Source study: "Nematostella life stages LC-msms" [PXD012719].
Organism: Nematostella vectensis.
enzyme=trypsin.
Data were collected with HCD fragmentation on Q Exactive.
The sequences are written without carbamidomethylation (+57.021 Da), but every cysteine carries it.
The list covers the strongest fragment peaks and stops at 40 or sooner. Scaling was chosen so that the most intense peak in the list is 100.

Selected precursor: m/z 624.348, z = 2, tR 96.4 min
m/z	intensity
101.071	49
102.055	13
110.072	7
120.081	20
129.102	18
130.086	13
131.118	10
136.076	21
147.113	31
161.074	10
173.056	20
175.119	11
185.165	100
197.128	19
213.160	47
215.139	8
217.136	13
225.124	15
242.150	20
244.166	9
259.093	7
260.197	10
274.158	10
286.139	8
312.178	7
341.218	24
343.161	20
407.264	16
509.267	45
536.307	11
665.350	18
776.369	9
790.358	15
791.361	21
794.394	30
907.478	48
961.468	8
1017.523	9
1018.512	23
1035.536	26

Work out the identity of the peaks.
147.113: y1
260.197: y2
407.264: y3
536.307: y4
665.350: y5
794.394: y6
907.478: y7
1035.536: y8
213.160: b2
341.218: b3
129.102: y1-H2O
130.086: y1-NH3
1017.523: y8-H2O
1018.512: y8-NH3
509.267: y8-H2O++
185.165: a2
242.150: LQ internal
259.093: EE internal
101.071: immonium Q
102.055: immonium E
120.081: immonium F

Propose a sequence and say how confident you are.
{"VLQLEEEFIK": "almost certain, 99%"}

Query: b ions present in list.
b2 and b3.

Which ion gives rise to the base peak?
You are looking at a2 at m/z 185.165, which corresponds to the first 2 residues (VL), charge 1+, minus CO.

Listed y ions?
y1, y2, y3, y4, y5, y6, y7 and y8.